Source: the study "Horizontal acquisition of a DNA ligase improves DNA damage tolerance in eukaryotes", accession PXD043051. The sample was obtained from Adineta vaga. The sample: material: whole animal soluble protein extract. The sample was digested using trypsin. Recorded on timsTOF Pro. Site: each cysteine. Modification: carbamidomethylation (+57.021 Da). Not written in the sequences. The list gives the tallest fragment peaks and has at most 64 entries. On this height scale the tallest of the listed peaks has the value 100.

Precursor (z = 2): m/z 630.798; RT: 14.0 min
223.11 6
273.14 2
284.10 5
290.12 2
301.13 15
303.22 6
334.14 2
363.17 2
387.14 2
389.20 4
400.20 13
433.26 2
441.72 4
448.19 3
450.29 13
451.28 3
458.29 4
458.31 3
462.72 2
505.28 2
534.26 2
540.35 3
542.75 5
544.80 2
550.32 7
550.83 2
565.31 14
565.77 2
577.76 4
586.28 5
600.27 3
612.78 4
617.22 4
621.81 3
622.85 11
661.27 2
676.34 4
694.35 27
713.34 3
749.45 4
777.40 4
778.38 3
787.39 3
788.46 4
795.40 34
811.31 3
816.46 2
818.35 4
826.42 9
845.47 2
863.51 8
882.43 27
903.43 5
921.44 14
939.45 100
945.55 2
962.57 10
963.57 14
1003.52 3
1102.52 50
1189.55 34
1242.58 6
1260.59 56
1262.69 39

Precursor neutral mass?
Subtract 1.00728 from the m/z and multiply the result by 2: 1259.581 Da.

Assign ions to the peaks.
303.22 (y2 +KR); 450.29 (y3 +F); 795.40 (y6 +SEE); 882.43 (y7 +S); 441.72 (y7²⁺); 939.45 (y8 +G); 1102.52 (y9 +Y); 1189.55 (y10 +S); 811.31 (b8); 433.26 (y3-NH3); 778.38 (y6-NH3); 389.20 (y6-H2O²⁺); 921.44 (y8-H2O); 542.75 (y9-H2O²⁺); 586.28 (y10-H2O²⁺); 448.19 (b5-H2O); 1260.59 (precursor); 534.26 (EEFK internal)

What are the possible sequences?
ASYGSSEEFKR
Posterior probability: 99%

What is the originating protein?
Glycosyl hydrolase family 13 catalytic domain-containing protein (XAT740_LOCUS32820, A0A815JCY4, Adineta ricciae), residues 170 to 180.

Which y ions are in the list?
y2, y3, y6, y7, y8, y9 and y10.

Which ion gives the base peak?
m/z 939.45 corresponds to y8, i.e. the last 8 residues (GSSEEFKR), charge 1+.